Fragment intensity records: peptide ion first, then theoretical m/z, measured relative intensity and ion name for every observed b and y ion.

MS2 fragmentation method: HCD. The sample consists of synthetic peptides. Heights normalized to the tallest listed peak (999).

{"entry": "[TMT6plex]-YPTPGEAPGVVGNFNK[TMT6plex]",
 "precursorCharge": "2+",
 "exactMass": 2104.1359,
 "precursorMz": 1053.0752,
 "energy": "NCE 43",
 "data": [[376.276,350,"y1"],[393.234,999,"b1"],[490.319,300,"y2"],[580.835,20,"y9^2"],[591.334,230,"b3"],[637.387,210,"y3"],[745.408,50,"b5"],[751.430,110,"y4"],[808.451,350,"y5"],[874.451,180,"b6"],[907.520,200,"y6"],[945.488,90,"b7"],[1006.588,60,"y7"],[1063.610,50,"y8"],[1160.662,250,"y9"],[1198.631,20,"b10"],[1231.700,30,"y10"],[1514.816,20,"y13"]]}

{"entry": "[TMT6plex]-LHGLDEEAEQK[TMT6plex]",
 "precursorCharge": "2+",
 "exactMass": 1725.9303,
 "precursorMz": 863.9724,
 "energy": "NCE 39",
 "data": [[343.254,999,"b1"],[376.276,519,"y1"],[383.226,60,"b5^2"],[480.313,519,"b2"],[504.334,500,"y2"],[537.335,430,"b3"],[633.377,220,"y3"],[650.419,210,"b4"],[692.849,170,"y10^2"],[704.414,420,"y4"],[765.446,579,"b5"],[833.457,180,"y5"],[894.488,140,"b6"],[962.499,280,"y6"],[1023.531,220,"b7"],[1077.526,180,"y7"],[1094.568,100,"b8"],[1190.610,110,"y8"],[1223.611,140,"b9"],[1247.632,420,"y9"],[1351.669,100,"b10"],[1384.691,230,"y10"]]}

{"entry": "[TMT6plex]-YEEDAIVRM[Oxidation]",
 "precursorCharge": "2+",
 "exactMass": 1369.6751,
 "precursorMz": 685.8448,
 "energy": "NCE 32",
 "data": [[166.053,60,"y1"],[322.154,20,"y2"],[393.234,120,"b1"],[522.276,110,"b2"],[534.307,20,"y4"],[603.322,400,"b8^2"],[605.344,240,"y5"],[651.319,130,"b3"],[720.371,50,"y6"],[766.346,999,"b4"],[837.383,629,"b5"],[849.413,40,"y7"],[950.467,589,"b6"],[978.456,80,"y8"],[1049.535,290,"b7"]]}

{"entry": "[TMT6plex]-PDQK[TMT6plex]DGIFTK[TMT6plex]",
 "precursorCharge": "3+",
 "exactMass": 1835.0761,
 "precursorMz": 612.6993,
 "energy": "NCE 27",
 "data": [[376.276,40,"y1"],[442.250,330,"b2"],[464.287,50,"b4^2"],[477.323,60,"y2"],[521.800,999,"b5^2"],[550.311,80,"b6^2"],[606.853,240,"b7^2"],[624.392,150,"y3"],[633.895,30,"y7^2"],[680.387,70,"b8^2"],[697.924,460,"y8^2"],[730.911,40,"b9^2"],[737.476,20,"y4"],[794.497,300,"y5"]]}

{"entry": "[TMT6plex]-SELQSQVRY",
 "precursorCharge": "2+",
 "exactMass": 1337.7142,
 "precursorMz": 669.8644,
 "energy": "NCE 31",
 "data": [[317.202,166,"b1"],[446.245,500,"b2"],[559.329,500,"b3"],[579.327,999,"b8^2"],[652.341,166,"y5"],[687.387,666,"b4"],[774.419,333,"b5"],[780.400,166,"y6"],[893.484,500,"y7"],[902.478,666,"b6"],[1001.547,333,"b7"],[1022.527,333,"y8"]]}

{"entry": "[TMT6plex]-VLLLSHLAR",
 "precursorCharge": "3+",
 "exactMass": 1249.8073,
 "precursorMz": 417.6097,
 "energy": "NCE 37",
 "data": [[175.119,270,"y1"],[246.156,170,"y2"],[248.653,250,"y4^2"],[292.169,70,"y5^2"],[329.239,470,"b1"],[348.711,20,"y6^2"],[359.240,420,"y3"],[442.323,999,"b2"],[496.299,240,"y4"],[555.407,709,"b3"],[583.331,410,"y5"],[668.491,150,"b4"],[696.415,110,"y6"],[755.523,80,"b5"],[809.499,30,"y7"],[922.583,20,"y8"]]}

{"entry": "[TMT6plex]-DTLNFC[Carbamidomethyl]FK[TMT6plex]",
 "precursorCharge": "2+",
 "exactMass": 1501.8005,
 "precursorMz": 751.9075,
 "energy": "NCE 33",
 "data": [[345.197,999,"b1"],[376.276,669,"y1"],[446.245,629,"b2"],[523.344,500,"y2"],[559.329,579,"b3"],[673.372,709,"b4"],[683.375,679,"y3"],[820.440,430,"b5"],[830.443,500,"y4"],[944.486,579,"y5"],[980.471,260,"b6"],[1057.570,220,"y6"],[1127.539,150,"b7"],[1158.618,390,"y7"]]}